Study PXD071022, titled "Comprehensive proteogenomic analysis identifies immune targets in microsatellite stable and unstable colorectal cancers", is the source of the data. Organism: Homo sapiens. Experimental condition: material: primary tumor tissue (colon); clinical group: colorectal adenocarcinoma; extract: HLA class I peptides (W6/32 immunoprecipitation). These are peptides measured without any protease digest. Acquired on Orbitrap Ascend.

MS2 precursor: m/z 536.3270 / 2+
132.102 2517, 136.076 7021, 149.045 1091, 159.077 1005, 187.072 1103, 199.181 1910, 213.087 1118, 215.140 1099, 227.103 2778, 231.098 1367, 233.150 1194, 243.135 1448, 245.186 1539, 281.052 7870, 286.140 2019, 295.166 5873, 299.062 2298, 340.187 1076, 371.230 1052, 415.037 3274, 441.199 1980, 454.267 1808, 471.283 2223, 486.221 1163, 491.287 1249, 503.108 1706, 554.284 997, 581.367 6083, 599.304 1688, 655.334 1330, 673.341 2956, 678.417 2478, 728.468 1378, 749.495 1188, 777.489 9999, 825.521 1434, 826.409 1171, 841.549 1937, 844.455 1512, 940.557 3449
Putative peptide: KEPLLPVYL, 99%
Modified residues: none
Molecular formula: C53H86N10O13
Monoisotopic mass: 1070.6376 Da
Error: +1.7 ppm
Bond coverage: 4 of 8
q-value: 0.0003
From protein: Terminal uridylyltransferase 7 (TUT7, Q5VYS8)
Location: 474-482
Organism: Homo sapiens
Observed mass: 1070.639 Da
Residues whose order the peaks leave open: K1-L5
Peak identities:
132.102 2517 "y1", 136.076 7021 "imm(Y)", 149.045 1091 "n/a", 159.077 1005 "n/a", 187.072 1103 "n/a", 199.181 1910 "n/a", 213.087 1118 "n/a", 215.140 1099 "n/a", 227.103 2778 "int. EP", 231.098 1367 "n/a", 233.150 1194 "n/a", 243.135 1448 "n/a", 245.186 1539 "n/a", 281.052 7870 "n/a", 286.140 2019 "n/a", 295.166 5873 "y2", 299.062 2298 "n/a", 340.187 1076 "int. EPL", 371.230 1052 "n/a", 415.037 3274 "n/a", 441.199 1980 "n/a", 454.267 1808 "n/a", 471.283 2223 "n/a", 486.221 1163 "n/a", 491.287 1249 "y4", 503.108 1706 "n/a", 554.284 997 "n/a", 581.367 6083 "b5", 599.304 1688 "n/a", 655.334 1330 "n/a", 673.341 2956 "n/a", 678.417 2478 "b6", 728.468 1378 "n/a", 749.495 1188 "a7", 777.489 9999 "b7", 825.521 1434 "n/a", 826.409 1171 "n/a", 841.549 1937 "n/a", 844.455 1512 "n/a", 940.557 3449 "b8"